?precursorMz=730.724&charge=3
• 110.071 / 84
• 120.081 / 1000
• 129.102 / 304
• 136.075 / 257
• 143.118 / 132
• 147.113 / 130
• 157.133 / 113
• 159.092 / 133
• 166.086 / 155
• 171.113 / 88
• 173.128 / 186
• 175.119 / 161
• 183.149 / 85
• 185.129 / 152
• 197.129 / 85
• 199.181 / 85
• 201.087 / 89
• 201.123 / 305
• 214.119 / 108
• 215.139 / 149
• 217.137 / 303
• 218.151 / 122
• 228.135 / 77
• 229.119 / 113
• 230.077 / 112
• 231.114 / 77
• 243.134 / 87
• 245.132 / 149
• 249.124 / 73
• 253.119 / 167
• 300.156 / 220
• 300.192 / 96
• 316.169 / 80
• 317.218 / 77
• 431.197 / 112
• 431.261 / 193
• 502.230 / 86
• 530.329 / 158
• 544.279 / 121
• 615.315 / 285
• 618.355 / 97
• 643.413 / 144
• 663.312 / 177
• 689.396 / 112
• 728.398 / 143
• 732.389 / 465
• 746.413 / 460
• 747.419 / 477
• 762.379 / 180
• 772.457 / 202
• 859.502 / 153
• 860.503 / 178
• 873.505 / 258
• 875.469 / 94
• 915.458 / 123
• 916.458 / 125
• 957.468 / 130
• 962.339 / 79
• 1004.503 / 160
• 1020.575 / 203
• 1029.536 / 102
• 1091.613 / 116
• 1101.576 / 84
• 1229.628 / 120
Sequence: MLADLAINDAAAFTELVNVAK (confidence 99%)
Modified residues: none
Formula: C97H160N24O31S
Share of listed intensity explained: 46%
Order taken from the database: M1-L2, N8-D9
Peak labels: immonium F (120.081) | y1-H2O (129.102) | y1 (147.113) | y2-NH3 (201.123) | int. AAA (214.119) | a2 (217.137) | y2 (218.151) | b2 (245.132) | int. LAD (300.156) | y3-NH3 (300.192) | b3 (316.169) | y3 (317.218) | b4 (431.197) | y4 (431.261) | y5 (530.329) | b5 (544.279) | b6 (615.315) | y6 (643.413) | b7 (728.398) | y7 (772.457) | y8 (873.505) | b9 (957.468) | y9 (1020.575) | y10 (1091.613)
Another precursor seems to contribute: KNMVLAEELAEVLGATLAGTR/3 at m/z 729.40, with y1 (175.119) | y6 (618.355) | y7 (689.396) | y8 (746.413) | y9 (859.502) | b8 (915.458)

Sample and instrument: Digestion: trypsin. MS/MS on Orbitrap Exploris 480, fragmentation by HCD.